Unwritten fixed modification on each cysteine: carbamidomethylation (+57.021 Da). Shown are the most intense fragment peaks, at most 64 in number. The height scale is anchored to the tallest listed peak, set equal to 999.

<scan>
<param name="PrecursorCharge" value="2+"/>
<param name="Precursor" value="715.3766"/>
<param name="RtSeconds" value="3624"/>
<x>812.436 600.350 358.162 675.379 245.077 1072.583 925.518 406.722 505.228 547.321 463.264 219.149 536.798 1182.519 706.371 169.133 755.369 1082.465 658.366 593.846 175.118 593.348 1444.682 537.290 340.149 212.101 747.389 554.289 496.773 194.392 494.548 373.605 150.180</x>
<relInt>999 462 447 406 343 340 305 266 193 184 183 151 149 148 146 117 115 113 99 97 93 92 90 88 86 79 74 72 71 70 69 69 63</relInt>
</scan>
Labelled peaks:
y1 175.118
b2 245.077
b3-H2O 340.149
b3 358.162
y7²⁺ 406.722
y8²⁺ 463.264
b4 505.228
y9²⁺ 536.798
y5 547.321
y10²⁺ 593.348
y10²⁺+i 593.846
y6 675.379
prec-H2O²⁺ 706.371
b6 755.369
y7 812.436
y8 925.518
y9 1072.583
Top candidate: EDIFIHQSAITR
Probability: 0.99
Other contenders: none close
Modifications: none
Error: +1.8 ppm
Matched intensity: 71%
Source protein: CSD domain-containing protein (RvY_14228, A0A1D1VQK2)
Position in protein: 67-78
Species: Ramazzottius varieornatus
Neutral mass: 1428.739 Da
Order not fixed by the main ion series: E1-D2, S8-T11

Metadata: Species in the dataset: Ramazzottius varieornatus and Hypsibius exemplaris. Two tardigrade species with different desiccation tolerance were compared by proteomics of their isolated storage cells, aiming to identify protein differences that could explain the tolerance disparity. Storage cells were isolated from starved adult animals of each species. Conditions of this sample: material: storage cells; treatment: starved 48 h. Digested with trypsin. Spectra from Orbitrap Exploris 480, fragmentation method HCD.